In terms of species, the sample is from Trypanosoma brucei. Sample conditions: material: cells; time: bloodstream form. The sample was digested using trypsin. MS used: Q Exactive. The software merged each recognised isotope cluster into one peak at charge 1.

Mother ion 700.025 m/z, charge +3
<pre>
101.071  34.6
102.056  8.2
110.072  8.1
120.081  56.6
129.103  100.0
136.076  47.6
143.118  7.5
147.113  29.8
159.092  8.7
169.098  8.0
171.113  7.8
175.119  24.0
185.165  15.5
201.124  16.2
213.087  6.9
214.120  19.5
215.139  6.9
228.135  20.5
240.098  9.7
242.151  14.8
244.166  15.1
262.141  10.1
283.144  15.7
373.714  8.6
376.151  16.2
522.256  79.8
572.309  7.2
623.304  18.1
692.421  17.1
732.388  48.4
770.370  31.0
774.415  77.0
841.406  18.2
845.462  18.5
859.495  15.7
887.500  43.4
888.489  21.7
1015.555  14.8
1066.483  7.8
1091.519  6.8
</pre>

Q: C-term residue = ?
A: K, that is, lysine.

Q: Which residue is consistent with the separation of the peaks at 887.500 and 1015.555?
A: The gap is 128.055, which matches glutamine (Q), residue mass 128.059.

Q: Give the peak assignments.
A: {"101.071": "imm. Q", "102.056": "imm. E", "120.081": "imm. F", "129.103": "y1-H2O", "136.076": "imm. Y", "147.113": "y1", "185.165": "a2", "242.151": "int LQ", "262.141": "y2", "376.151": "int PYD", "522.256": "y4", "572.309": "b9^2", "623.304": "y5", "770.370": "y6", "774.415": "b6", "841.406": "y7", "887.500": "b7", "1015.555": "b8", "1066.483": "y9-NH3"}

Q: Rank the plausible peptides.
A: VIREEFLQQNAFTPYDK 99%

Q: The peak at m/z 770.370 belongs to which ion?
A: mz=770.370; ion=y6; description=the last 6 residues (FTPYDK), charge 1+

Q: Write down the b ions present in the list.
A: b6, b7, b8 and b9.

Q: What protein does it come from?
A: H(+)-transporting two-sector ATPase (Tb04.5E12.370, Q580D6), residues 509 to 525.